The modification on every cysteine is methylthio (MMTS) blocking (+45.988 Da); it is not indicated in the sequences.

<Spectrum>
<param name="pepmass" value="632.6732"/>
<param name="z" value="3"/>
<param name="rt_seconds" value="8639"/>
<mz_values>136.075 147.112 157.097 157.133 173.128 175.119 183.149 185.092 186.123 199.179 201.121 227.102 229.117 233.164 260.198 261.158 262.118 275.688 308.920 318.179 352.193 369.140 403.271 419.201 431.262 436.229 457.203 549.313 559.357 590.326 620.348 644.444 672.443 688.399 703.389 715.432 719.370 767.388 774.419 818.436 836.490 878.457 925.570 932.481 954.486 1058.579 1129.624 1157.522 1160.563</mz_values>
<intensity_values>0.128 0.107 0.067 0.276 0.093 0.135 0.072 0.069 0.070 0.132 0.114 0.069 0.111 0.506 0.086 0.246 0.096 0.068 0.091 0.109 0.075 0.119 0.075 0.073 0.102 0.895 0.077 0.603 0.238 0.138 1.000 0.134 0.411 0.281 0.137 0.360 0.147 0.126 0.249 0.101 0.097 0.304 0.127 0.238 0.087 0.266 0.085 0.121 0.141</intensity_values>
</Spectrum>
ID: KLLGFLPSSDAM(ox)AIFNR 0.99
Modifications: oxidation on M12; Elemental formula: C86H138N22O24S; Calculated monoisotopic mass: 1894.9975 Da; Mass error: +0.1 ppm; Matched intensity: 60%; Species: Saccharomyces cerevisiae; Measured neutral mass: 1894.998 Da; Order taken from the database: K1-F5, P7-D10, F15-N16
Annotated peaks:
mz,ion
157.097,PS-CO internal
175.119,y1+
185.092,PS internal
233.164,FL-CO internal
261.158,FL internal
262.118,FN internal
318.179,LGF internal
419.201,y3-NH3+
431.262,LLGF internal
436.229,y3+
549.313,y4+
559.357,b5+
620.348,y5+
644.444,a6+
672.443,b6+
703.389,y6-CH4SO+
767.388,y6+
774.419,y7-CH4SO+
1058.579,b10+
1129.624,b11+
1160.563,y11-CH4SO+

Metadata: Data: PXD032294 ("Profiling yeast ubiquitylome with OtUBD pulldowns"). The biological source of the sample is Saccharomyces cerevisiae. Recorded for this sample: material: whole cell lysate, affinity pulldown eluate; medium: YPD; time: mid-exponential phase. Enzymatic digestion was performed using trypsin. The data come from Q Exactive.